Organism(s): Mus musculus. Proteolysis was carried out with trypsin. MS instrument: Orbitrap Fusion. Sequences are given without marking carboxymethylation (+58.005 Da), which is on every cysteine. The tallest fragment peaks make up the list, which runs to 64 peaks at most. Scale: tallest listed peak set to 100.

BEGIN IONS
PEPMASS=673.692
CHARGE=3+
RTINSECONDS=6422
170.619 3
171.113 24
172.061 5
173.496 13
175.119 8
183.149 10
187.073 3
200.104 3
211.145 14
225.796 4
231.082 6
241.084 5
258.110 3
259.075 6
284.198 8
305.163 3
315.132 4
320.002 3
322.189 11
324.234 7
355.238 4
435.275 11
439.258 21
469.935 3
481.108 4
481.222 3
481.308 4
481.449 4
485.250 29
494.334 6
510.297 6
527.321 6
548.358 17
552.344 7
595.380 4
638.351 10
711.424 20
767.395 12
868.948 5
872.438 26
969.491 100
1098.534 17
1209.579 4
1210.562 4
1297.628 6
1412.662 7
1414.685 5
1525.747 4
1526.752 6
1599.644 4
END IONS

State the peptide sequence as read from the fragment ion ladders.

The precursor ion (m/z 673.692, charge 3+) has a neutral mass of 2018.054 Da.

y ladder from the C-terminus, baseline water + proton = 19.018:
y1 175.119: +156.101 = R
y2 322.189: +147.070 = F
y3 435.275: +113.086 = L/I
y4 548.358: +113.083 = L/I
y5 711.424: +163.066 = Y
y6 872.438: +161.014 = C(+58.01)
y7 969.491: +97.053 = P
y8 1098.534: +129.043 = E
y10 1297.628: +199.094 = tentatively A + Q, order unknown
y11 1412.662: +115.034 = D
y12 1525.747: +113.085 = L/I
Beyond the last y ion, up to the whole peptide (MH+): 493.31 = a gap of unknown composition

b-ion series, N-terminus onward, starting at 1.007 (a proton):
b2 171.113: +170.106 = tentatively A + V, or G + L/I, order unknown
b3 284.198: +113.085 = L/I
b5 494.334: +210.136 = tentatively L/I + P, order unknown

These singly charged ions give only part of the sequence: [gap 170.106]L[gap 210.136]LD[gap 199.094]EPCYLLFR. Any L could be I.

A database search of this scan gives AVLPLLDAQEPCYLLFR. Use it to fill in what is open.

170.106 Da is AV, whose residues add up to 170.106.
210.136 Da is PL, whose residues add up to 210.137.
199.094 Da is AQ, whose residues add up to 199.096.
Peptide mass: 2018.055 Da (calculated).

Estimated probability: 0.99
Fragment ions: [(175.12, "y1 +R"), (322.19, "y2 +F"), (435.28, "y3 +L"), (548.36, "y4 +L"), (711.42, "y5 +Y"), (872.44, "y6 +C"), (969.49, "y7 +P"), (485.25, "y7^2"), (1098.53, "y8 +E"), (1297.63, "y10 +AQ"), (1412.66, "y11 +D"), (1525.75, "y12 +L"), (171.11, "b2 +AV"), (284.20, "b3 +L"), (494.33, "b5 +PL"), (305.16, "y2-NH3"), (1209.58, "y9-NH3"), (183.15, "LP-CO internal"), (187.07, "DA internal"), (200.10, "AQ internal"), (211.15, "LP internal"), (231.08, "PC-CO internal"), (258.11, "QE internal"), (259.08, "PC internal"), (315.13, "DAQ internal"), (439.26, "PLLD internal"), (510.30, "PLLDA internal"), (638.35, "PLLDAQ internal"), (1526.75, "y12 iso1")]